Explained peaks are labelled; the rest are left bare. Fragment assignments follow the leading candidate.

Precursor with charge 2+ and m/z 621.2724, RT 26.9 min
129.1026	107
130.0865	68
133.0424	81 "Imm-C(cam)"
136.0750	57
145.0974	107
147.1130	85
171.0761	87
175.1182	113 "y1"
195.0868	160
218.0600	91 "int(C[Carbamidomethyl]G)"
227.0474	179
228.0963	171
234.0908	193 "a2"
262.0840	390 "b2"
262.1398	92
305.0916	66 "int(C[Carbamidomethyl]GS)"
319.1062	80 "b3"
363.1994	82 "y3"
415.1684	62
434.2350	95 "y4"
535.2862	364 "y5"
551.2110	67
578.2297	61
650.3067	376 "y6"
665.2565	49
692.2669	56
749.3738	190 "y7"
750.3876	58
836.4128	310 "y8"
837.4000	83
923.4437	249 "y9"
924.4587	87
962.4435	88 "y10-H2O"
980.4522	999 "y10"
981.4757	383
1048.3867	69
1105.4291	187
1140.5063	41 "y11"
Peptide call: TC[Carbamidomethyl]GSSVDTASTR [0.99]
Molecular formula: C46H80N16O22S
Theoretical neutral mass: 1240.5354 Da
Precursor mass error: -4.1 ppm
Explained intensity: 63%
Bonds covered: 10 of 11
Protein match: Pantetheinase (Vnn1, F7FPD6)
Taxon: Rattus norvegicus
Measured neutral mass: 1240.530 Da
Probably co-isolated: HGGYYNC[Carbamidomethyl]EDK (2+, m/z 621.74): y1 147.11, b2 195.09, y2 262.14, b4 415.17, y4 551.21, y5 665.26, y9 1105.43

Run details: The sample was obtained from Rattus norvegicus. Protease for the digest: trypsin. The spectra were recorded on Q Exactive.